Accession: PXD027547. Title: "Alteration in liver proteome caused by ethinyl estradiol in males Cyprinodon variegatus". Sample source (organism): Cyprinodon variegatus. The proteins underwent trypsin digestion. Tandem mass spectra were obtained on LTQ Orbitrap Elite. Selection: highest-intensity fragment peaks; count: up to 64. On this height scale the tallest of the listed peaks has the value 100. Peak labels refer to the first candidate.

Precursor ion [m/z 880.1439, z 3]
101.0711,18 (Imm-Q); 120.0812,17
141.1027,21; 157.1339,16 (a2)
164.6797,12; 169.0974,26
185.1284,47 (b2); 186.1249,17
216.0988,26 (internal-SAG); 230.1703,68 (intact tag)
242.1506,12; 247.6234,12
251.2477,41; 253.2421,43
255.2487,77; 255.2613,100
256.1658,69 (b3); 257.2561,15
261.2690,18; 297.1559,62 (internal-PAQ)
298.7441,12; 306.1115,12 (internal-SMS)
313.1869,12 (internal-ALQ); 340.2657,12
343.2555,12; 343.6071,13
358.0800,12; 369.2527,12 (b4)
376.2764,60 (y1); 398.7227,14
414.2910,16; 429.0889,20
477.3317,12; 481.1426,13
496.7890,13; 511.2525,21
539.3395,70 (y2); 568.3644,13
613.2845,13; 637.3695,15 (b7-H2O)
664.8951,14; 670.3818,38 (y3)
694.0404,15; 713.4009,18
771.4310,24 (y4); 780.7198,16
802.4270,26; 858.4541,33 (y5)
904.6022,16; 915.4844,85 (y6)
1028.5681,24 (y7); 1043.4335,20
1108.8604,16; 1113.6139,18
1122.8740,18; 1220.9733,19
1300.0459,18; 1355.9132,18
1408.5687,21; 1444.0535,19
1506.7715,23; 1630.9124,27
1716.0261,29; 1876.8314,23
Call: IAALQSAGVVVSMSPAQLGSTMYK[TMT6plex] (probable, 90%)
Molecular formula: C113[13C]4H197N28[15N]O35S2
Monoisotopic mass: 2637.4073 Da
Precursor mass error: +1.0 ppm
Explained intensity: 41%
Bond coverage: 10 of 23
Precursor neutral mass: 2637.410 Da
Residues whose order the peaks leave open: I1-A2, Q5-Q17